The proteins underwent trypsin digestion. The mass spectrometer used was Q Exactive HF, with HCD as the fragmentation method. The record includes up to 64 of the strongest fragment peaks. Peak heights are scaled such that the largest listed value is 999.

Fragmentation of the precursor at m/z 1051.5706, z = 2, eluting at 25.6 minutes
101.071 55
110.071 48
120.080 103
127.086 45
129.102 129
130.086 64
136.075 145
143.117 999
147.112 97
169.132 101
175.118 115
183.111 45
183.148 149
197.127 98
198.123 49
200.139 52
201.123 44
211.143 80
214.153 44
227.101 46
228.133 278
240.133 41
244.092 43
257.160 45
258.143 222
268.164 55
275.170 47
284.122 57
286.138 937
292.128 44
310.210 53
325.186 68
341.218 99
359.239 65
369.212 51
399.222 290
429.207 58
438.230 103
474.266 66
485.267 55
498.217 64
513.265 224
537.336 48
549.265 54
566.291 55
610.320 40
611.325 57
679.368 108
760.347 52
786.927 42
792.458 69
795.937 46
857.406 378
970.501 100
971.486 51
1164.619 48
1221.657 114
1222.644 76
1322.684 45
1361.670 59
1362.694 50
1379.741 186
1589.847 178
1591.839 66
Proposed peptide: (cam)-IDLNPIGTGPFQLLQYQK
Chance of being right: 70%
Alternatives: none
Precursor neutral mass: 2101.127 Da
Ions assigned: 143.117 (a1), 286.138 (b2), 399.222 (b3), 228.133 (int(LN)), 513.265 (b4), 258.143 (a2), 1379.741 (y12), 1589.847 (y14), 183.148 (int(PI-CO)), 136.075 (imm. Y), 129.102 (y1-H2O), 1221.657 (y10), 679.368 (y5), 438.230 (y3), 120.080 (imm. F), 147.112 (y1), 211.143 (int(PI)), 792.458 (y6), 325.186 (int(LNP)), 130.086 (y1-NH3), 611.325 (y10 2+), 485.267 (a4), 268.164 (int(PIG)), 101.071 (imm. Q), 566.291 (y4), 549.265 (y4-NH3), 200.139 (int(LN-CO)), 369.212 (int(PIGT)), 1362.694 (y12-NH3), 1164.619 (y9), 275.170 (y2), 257.160 (y2-H2O), 1322.684 (y11), 292.128 (int(QY)), 786.927 (y14-NH3 2+), 610.320 (b5)